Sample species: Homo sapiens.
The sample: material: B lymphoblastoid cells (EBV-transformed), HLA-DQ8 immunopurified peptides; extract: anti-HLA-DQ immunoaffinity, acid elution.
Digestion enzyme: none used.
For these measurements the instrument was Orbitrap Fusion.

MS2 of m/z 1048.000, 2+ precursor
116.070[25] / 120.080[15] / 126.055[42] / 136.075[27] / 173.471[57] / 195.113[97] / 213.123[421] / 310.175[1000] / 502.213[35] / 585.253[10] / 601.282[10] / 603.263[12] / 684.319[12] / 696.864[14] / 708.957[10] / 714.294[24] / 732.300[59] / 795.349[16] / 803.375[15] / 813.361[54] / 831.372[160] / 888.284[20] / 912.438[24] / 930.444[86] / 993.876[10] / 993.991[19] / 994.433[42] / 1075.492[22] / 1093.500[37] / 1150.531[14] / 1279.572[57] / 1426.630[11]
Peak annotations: [(116.07, "y1"), (120.08, "immonium F"), (136.08, "immonium Y"), (195.11, "y2-H2O"), (213.12, "y2"), (310.18, "y3"), (502.21, "internal PTTSD"), (601.28, "b6"), (603.26, "internal PTTSDT"), (684.32, "b7-H2O"), (803.38, "a8"), (813.36, "b8-H2O"), (831.37, "b8"), (912.44, "b9-H2O"), (930.44, "b9"), (1075.49, "b10-H2O"), (1093.50, "b10"), (1150.53, "b11"), (1279.57, "b12"), (1426.63, "b13")]
Call: VPTTSDTEVYGEFYPVPPP
Certainty: 99%
Chemical formula: C98H139N19O32
Monoisotopic mass: 2093.9834 Da
Bonds covered: 10 of 18
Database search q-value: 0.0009
Protein match: NEDD4 family-interacting protein 2 (NDFIP2, Q9NV92)
Observed mass: 2093.985 Da